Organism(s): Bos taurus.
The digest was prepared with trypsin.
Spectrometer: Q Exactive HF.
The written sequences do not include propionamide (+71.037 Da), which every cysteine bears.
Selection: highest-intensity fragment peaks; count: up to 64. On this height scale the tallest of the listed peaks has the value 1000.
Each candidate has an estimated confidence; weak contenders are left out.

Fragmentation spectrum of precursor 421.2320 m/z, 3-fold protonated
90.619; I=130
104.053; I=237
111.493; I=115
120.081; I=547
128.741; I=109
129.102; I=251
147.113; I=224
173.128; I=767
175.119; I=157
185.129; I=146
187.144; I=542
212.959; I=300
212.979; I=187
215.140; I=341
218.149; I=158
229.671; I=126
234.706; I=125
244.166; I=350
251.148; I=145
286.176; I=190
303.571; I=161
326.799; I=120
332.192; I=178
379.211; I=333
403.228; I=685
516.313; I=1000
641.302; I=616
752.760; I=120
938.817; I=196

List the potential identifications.
TLAMDTILANAK (confident)

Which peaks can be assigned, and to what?
104.053: immonium M; 129.102: y1-H2O; 147.113: y1; 185.129: internal LA; 187.144: a2; 215.140: b2; 218.149: y2; 286.176: b3; 332.192: y3; 403.228: y4; 516.313: y5